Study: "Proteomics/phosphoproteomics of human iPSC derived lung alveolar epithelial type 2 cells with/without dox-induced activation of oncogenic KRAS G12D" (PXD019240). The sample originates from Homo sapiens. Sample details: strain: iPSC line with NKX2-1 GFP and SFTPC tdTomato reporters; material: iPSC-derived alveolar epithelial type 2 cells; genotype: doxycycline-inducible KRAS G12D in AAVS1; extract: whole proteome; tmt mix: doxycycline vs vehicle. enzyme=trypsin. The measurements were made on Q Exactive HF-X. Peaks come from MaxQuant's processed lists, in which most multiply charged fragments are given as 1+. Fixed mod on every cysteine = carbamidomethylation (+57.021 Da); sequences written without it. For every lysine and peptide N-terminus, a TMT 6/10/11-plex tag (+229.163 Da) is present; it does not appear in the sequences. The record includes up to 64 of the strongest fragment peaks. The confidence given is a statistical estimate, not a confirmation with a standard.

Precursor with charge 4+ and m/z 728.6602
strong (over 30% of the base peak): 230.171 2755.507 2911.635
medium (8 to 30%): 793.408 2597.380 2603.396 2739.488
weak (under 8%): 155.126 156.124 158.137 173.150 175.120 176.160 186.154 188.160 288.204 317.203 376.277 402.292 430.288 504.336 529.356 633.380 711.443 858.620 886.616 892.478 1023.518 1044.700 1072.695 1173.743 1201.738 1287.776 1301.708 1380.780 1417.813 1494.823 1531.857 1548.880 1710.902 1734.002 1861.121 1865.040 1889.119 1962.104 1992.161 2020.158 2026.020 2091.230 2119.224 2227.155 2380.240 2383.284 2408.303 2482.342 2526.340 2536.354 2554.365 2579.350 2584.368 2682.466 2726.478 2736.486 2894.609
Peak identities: cleaved tag = 230.171, b1 = 317.203, y1 = 376.277, a2 = 402.292, b2 = 430.288, y2 = 504.336, b3 = 529.356, y3 = 633.380, y4 = 793.408, a4 = 858.620, b4 = 886.616, y5 = 892.478, y6 = 1023.518, a5 = 1044.700, b5 = 1072.695, a6 = 1173.743, b6 = 1201.738, y7 = 1380.780, b8 = 1417.813, y8 = 1494.823, b9 = 1531.857, y10 = 1710.902, a10 = 1861.121, b10 = 1889.119, a11 = 1992.161, b11 = 2020.158, y12 = 2026.020, a12 = 2091.230, b12 = 2119.224, y13 = 2383.284, b14 = 2408.303, y14 = 2482.342, b15 = 2536.354, precursor = 2911.635
Peptide: SLVKWESENKMVCEQK (firm)
Modified residues: only the fixed ones
Chemical formula: C117[13C]16H219N27[15N]4O36S2
Error: -0.1 ppm
Explained intensity: 58%
Cleavages seen: 14 of 15
Taxon: Homo sapiens
Observed mass: 2910.612 Da